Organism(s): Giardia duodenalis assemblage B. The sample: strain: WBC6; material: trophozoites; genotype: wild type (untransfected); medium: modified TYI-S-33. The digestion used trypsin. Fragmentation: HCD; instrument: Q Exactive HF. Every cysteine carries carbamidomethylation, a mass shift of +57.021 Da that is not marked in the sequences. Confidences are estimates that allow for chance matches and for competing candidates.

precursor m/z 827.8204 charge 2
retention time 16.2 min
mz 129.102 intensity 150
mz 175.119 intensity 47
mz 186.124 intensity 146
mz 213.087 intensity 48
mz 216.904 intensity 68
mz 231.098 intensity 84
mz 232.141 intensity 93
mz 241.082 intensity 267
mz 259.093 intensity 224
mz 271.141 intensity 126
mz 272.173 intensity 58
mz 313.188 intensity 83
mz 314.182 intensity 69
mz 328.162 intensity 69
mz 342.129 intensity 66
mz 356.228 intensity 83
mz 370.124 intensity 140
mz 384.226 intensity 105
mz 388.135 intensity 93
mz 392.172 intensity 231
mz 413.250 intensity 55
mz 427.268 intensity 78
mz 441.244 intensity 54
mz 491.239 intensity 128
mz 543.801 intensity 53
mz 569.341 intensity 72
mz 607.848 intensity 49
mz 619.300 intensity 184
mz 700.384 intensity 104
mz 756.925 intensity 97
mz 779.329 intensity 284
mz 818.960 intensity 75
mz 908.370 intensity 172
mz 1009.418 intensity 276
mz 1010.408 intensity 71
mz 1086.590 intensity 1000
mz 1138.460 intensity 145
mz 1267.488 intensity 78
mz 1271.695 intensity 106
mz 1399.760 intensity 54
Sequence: EEEEETECGAVCGR (high, 99%)
Molecular formula: C62H99N19O30S2
Calculated mass: 1653.6247 Da
Precursor error: +1.0 ppm
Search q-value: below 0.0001
What each peak is: 175.12 [y1], 232.14 [y2], 392.17 [y3], 491.24 [y4], 619.30 [y6], 779.33 [y7], 908.37 [y8], 1009.42 [y9], 1138.46 [y10], 259.09 [b2], 388.14 [b3], 241.08 [b2-H2O], 370.12 [b3-H2O], 231.10 [a2]
Likely interfering peptide: AAIGAGKPSGSISTGKPR (2+), giving 272.17 [y2], 313.19 [b4], 384.23 [b5], 441.24 [b6], 569.34 [b7], 1086.59 [y11], 1399.76 [y15]